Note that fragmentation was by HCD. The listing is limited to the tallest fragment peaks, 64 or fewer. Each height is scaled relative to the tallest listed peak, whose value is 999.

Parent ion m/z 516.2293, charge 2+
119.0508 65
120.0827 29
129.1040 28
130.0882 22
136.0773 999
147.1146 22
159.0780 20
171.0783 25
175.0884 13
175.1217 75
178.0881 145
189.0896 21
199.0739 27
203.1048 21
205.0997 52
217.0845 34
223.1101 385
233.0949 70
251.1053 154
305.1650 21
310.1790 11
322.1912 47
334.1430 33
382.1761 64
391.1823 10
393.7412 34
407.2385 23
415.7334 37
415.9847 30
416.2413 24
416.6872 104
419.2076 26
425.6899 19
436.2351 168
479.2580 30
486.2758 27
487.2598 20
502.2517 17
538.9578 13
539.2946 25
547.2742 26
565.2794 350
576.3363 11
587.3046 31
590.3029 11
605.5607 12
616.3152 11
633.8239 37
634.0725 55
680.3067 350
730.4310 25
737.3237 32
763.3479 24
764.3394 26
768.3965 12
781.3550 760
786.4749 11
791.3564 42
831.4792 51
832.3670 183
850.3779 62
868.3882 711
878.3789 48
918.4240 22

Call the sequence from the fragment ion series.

The precursor sits at m/z 516.2293 with charge 2+, so the neutral mass is 1030.444 Da.

y ions: C-terminus first, starting mass water plus a proton (19.018):
y1 175.1217: +156.1039 = R
y2 322.1912: +147.0695 = F
y3 436.2351: +114.0439 = N
y4 565.2794: +129.0443 = E
y5 680.3067: +115.0273 = D
y6 781.3550: +101.0483 = T
y7 868.3882: +87.0332 = S
Subtract the last y ion from the whole peptide (MH+): 163.06 = Y

Peptide matched to the spectrum: YSTDENFR, computed mass 1030.436 Da.

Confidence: almost certain, 99%
Peaks accounted for:
136.08 immonium Y
781.36 y_6
868.39 y_7
223.11 a_2
680.31 y_5
565.28 y_4
436.24 y_3
251.11 b_2
175.12 y_1
233.09 b_2-H2O
382.18 y_6-H2O++
850.38 y_7-H2O
322.19 y_2
217.08 internal-TD
334.14 b_3-H2O
120.08 immonium F
199.07 internal-TD-H2O
547.27 y_4-H2O
419.21 y_3-NH3
171.08 internal-ST-H2O
763.35 y_6-H2O
189.09 internal-ST
305.17 y_2-NH3
425.69 y_7-H2O++
391.18 y_6++